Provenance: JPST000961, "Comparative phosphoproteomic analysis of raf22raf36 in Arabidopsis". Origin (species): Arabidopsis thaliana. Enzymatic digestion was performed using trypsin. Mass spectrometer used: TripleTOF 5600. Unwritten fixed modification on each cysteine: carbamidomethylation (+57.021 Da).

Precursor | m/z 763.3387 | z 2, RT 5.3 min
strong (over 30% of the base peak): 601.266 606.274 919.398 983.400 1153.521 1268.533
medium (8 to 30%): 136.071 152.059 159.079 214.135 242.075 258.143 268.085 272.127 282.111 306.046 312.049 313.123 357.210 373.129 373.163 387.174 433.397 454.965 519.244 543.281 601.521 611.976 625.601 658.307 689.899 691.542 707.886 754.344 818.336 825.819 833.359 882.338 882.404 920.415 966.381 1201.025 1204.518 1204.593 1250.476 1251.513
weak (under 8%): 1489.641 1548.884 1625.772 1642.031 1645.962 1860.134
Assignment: SAVDGLTEM(ox)SENEK, 99%
Mods: oxidation on M9 | Chemical formula: C60H100N16O28S | Calculated monoisotopic mass: 1524.6614 Da | Precursor mass error: +1.0 ppm | Bonds covered: 7 of 13 | Precursor neutral mass: 1524.663 Da | Order taken from the database: S1-A2, G5-L6, E8-M9, E11-K14
Annotation:
b2	159.079
b3	258.143
VDG internal	272.127
y4	519.244
b6	543.281
y5	606.274
p-H2O²⁺	754.344
y7	882.338
y8-CH4SO	919.398
b9	920.415
y8-NH3	966.381
y8	983.400
y10	1153.521
y11-NH3	1251.513
y11	1268.533